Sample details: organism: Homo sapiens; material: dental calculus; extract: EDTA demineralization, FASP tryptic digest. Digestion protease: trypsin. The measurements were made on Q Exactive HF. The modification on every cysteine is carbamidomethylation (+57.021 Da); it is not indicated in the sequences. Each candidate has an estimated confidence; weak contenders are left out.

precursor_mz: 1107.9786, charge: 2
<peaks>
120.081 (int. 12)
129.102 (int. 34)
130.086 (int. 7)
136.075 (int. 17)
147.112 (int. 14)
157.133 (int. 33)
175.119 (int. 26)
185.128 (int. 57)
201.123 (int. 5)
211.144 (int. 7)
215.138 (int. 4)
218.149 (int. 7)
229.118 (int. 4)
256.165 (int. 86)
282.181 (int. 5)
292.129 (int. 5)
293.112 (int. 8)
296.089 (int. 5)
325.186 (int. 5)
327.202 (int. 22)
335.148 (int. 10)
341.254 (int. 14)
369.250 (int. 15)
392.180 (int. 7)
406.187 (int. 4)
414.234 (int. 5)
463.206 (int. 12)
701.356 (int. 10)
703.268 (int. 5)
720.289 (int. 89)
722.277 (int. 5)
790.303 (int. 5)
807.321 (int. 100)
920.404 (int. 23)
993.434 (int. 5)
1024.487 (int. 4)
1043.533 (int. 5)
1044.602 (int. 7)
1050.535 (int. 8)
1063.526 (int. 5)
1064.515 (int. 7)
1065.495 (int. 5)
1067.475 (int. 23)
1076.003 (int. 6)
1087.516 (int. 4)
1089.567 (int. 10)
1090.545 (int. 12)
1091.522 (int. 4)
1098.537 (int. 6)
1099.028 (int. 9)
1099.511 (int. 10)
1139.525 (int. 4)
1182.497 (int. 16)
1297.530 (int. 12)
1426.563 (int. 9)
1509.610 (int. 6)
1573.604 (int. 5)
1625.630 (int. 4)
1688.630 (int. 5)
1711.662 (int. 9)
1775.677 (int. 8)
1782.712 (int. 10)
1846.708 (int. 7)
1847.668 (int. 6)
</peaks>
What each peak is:
120.081,immonium F
157.133,a2
175.119,y1
185.128,b2
201.123,int. IS
256.165,b3
335.148,y2
341.254,a4
369.250,b4
406.187,y3
463.206,y4
703.268,y6-NH3
720.289,y6
790.303,y7-NH3
807.321,y7
920.404,y8
1067.475,y9
1182.497,y10
1297.530,y11
1426.563,y12
1509.610,y13-CH4SO
1573.604,y13
1688.630,y14
1711.662,y15-CH4SO
1775.677,y15
1782.712,y16-CH4SO
1846.708,y16
Best candidate: AIAIASDM(+15.99)Q(+0.98)DDFISPCGACR - high, 99%
Modified residues: oxidation on M8 and deamidation on Q9 | Molecular formula: C90H143N25O34S3 | Theoretical neutral mass: 2213.9391 Da | Error: +1.6 ppm | Share of listed intensity explained: 67% | Backbone bonds with an ion: 17 of 19 | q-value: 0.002 | Precursor neutral mass: 2213.943 Da